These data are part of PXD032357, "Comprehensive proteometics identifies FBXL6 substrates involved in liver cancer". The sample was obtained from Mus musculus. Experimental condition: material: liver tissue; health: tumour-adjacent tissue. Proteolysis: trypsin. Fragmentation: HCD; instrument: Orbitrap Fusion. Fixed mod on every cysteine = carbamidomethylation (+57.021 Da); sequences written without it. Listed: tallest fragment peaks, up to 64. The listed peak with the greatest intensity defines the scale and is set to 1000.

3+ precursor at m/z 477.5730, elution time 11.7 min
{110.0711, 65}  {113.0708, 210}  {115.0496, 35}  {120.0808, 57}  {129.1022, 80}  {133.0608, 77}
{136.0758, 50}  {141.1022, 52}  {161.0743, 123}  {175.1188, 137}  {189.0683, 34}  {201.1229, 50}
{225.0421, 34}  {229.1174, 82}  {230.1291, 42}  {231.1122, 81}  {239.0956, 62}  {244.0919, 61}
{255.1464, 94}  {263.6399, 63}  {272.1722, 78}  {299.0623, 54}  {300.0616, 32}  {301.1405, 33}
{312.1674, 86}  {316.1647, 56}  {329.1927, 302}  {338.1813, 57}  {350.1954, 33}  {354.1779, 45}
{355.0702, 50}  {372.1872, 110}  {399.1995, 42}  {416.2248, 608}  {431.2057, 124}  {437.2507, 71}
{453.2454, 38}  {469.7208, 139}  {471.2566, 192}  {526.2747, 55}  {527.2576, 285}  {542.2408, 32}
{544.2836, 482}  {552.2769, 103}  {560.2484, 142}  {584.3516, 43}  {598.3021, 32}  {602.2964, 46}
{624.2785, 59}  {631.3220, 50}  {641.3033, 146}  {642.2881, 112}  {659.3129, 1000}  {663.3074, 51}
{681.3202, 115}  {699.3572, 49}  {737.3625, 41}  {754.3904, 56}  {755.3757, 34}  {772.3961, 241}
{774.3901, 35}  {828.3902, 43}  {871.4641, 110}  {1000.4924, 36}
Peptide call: GMK[+114.0429]EVLDQSGPR (confidence 99%)
Modified residues: a diglycine remnant of ubiquitin on K3; Elemental formula: C58H99N19O21S; Calculated monoisotopic mass: 1429.6984 Da; Mass error: -0.8 ppm; Bonds covered: 10 of 11; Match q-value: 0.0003; Residues whose order the peaks leave open: G1-M2
Annotated peaks:
175.1188 y1
272.1722 y2
329.1927 y3
416.2248 y4
544.2836 y5
871.4641 y8
1000.4924 y9
189.0683 b2
431.2057 b3
560.2484 b4
659.3129 b5
772.3961 b6
255.1464 y2-17
312.1674 y3-17
399.1995 y4-17
526.2747 y5-18
527.2576 y5-17
263.6399 y5-18^2+
542.2408 b4-18
641.3033 b5-18
642.2881 b5-17
754.3904 b6-18
755.3757 b6-17
161.0743 a2
631.3220 a5
201.1229 internal-EV-28
229.1174 internal-EV
244.0919 internal-DQ
354.1779 internal-K[+114.0429]E-18
372.1872 internal-K[+114.0429]E
453.2454 internal-K[+114.0429]EV-18
471.2566 internal-K[+114.0429]EV
602.2964 internal-MK[+114.0429]EV